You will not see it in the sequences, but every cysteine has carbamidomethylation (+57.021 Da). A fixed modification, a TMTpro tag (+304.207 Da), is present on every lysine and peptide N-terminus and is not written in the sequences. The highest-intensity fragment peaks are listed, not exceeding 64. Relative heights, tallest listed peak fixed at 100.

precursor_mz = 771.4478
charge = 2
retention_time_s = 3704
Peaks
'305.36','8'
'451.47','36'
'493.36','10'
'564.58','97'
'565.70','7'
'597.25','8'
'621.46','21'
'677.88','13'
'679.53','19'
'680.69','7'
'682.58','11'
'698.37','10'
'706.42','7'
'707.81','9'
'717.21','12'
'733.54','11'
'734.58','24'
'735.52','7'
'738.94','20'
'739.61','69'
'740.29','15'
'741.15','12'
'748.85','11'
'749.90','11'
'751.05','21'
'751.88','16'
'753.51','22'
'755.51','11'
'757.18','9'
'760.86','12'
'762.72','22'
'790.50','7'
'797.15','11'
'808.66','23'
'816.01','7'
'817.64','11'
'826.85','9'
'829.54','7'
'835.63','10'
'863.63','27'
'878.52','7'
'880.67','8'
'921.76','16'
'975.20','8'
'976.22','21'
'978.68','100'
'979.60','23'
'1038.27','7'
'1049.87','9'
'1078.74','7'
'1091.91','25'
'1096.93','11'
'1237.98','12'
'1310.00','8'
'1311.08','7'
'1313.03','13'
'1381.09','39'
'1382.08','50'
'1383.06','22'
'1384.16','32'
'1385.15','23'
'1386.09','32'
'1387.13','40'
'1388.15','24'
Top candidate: GMQLEDLK (confidence 99%)
PTMs: only the fixed ones; Calculated monoisotopic mass: 1540.8780 Da; Share of listed intensity explained: 38%; Protein's organism: Homo sapiens; Observed mass: 1540.881 Da
Peak identities:
y1 451.47
b2 493.36
y2 564.58
y2 isotope 565.70
b3 621.46
y3 679.53
y3 isotope 680.69
b4 734.58
b4 isotope 735.52
precursor-H2O++ 762.72
y4-H2O 790.50
y4 808.66
a5 835.63
b5 863.63
y5 921.76
b6 978.68
b6 isotope 979.60
y6 1049.87

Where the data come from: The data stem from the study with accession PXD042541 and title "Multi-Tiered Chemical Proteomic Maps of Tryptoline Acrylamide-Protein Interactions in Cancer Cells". The biological material was derived from Homo sapiens. Cleaved with trypsin. Fragmented by CID. Fragments were measured at unit resolution, so match them within 0.5 m/z.